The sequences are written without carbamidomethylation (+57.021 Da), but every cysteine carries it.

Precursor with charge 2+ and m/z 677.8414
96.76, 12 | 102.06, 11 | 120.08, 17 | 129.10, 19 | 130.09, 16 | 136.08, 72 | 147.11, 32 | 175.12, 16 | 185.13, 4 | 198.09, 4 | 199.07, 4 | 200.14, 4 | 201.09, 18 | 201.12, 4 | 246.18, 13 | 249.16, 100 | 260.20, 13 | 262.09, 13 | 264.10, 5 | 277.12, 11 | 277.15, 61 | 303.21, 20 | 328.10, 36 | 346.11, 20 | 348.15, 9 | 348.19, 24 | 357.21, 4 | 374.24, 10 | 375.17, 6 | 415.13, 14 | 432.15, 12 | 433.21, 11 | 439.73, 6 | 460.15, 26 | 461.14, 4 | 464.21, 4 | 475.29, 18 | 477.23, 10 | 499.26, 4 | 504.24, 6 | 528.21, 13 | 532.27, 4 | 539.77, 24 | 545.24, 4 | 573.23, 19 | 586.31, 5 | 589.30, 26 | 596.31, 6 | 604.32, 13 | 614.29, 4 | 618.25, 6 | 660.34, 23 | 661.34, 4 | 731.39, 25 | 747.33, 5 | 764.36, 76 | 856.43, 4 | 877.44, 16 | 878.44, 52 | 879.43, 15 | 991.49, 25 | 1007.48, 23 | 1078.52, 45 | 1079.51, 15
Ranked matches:
1) YLAEFAAGNDRK, firm, 99%
Modified residues: none; Formula: C60H91N17O19; Precursor error: +0.4 ppm; Backbone bonds with an ion: 9 of 11; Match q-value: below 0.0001; Protein: 14-3-3 protein epsilon (TRIADDRAFT_63383, B3S6H3); Neutral mass: 1353.668 Da
Fragment ions: 249.16 a2 | 136.08 imm. Y | 277.15 b2 | 878.44 y8 | 1078.52 y10 | 147.11 y1 | 589.30 y5 | 731.39 y7 | 539.77 y10²⁺ | 348.19 b3 | 1007.48 y9 | 660.34 y6 | 303.21 y2 | 129.10 y1-H2O | 201.09 internal-AE | 120.08 imm. F | 130.09 y1-NH3 | 102.06 imm. E | 277.12 internal-EF | 477.23 b4 | 348.15 internal-AEF | 439.73 y8²⁺ | 596.31 y11²⁺ | 504.24 y9²⁺ | 185.13 internal-LA
Another precursor seems to contribute: ESM[+15.9949]NICETNLK (2+, m/z 677.80): 260.20 y2 | 374.24 y3 | 475.29 y4 | 764.36 y6 | 877.44 y7 | 991.49 y8

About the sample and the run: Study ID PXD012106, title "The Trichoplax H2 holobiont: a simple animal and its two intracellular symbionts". Species: Trichoplax sp. H2. Sample details: material: whole animals. The peptides result from digestion with trypsin. Instrument: Q Exactive, HCD.